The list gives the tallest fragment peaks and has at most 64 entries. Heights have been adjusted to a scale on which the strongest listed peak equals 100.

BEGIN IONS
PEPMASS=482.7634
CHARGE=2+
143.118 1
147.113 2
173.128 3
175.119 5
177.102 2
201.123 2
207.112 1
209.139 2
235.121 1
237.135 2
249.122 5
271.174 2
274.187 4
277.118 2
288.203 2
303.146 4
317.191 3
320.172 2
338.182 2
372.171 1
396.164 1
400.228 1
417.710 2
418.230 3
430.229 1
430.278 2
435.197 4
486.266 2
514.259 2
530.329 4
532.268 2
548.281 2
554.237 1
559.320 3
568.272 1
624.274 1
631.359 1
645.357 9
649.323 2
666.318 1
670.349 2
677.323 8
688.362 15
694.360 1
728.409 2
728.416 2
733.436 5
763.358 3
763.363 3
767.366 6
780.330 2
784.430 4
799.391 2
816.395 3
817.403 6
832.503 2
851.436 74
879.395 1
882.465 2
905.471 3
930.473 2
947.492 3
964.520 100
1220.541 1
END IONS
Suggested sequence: YRDIERL (confidence 0.90)
Mods: none
Elemental formula: C42H69N13O13
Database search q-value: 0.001
From protein: Exostosin-1 (EXT1, Q16394)
Position in protein: 740-746
Organism: Homo sapiens
Annotated peaks: precursor 964.520; y5 645.357; b5 677.323; b3 435.197; y4 530.329; y6-17 784.430; b2-17 303.146; b6-17 816.395; y2 288.203; b4 548.281; y2-17 271.174; b2 320.172

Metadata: Taxon: Homo sapiens. Recorded for this sample: material: kidney glomeruli (laser-microdissected, FFPE biopsy); clinical group: membranous nephropathy. Digested with trypsin. Instrument of acquisition: Q Exactive.